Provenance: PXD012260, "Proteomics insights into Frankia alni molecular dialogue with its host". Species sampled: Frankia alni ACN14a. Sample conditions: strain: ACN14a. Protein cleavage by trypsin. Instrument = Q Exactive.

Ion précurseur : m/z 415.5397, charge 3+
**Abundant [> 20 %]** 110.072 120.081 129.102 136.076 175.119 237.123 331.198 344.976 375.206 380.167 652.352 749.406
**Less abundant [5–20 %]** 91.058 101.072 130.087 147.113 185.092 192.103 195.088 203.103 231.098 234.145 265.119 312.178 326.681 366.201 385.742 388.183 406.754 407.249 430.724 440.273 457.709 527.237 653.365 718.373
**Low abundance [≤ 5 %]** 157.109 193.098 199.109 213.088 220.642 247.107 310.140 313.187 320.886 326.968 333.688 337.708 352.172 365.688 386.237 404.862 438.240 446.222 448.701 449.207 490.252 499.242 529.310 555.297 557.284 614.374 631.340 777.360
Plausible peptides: {"HGGGAFSGKDPSK": "99%"}
Formula: C53H81N17O18; Order not fixed by the main ion series: H1-G2, G3-A5, G8-K9
Fragment matches:
m/z 120.081: immonium F
m/z 110.072: immonium H
m/z 331.198: y3
m/z 129.102: y1-H2O
m/z 380.167: b5
m/z 457.709: b10 2+
m/z 234.145: y2
m/z 147.113: y1
m/z 130.087: y1-NH3
m/z 718.373: y7
m/z 195.088: b2
m/z 527.237: b6
m/z 388.183: internal-SGKD
m/z 352.172: a5
m/z 631.340: y6
m/z 313.187: y3-H2O
m/z 499.242: a6
m/z 446.222: y4
m/z 448.701: b10-H2O 2+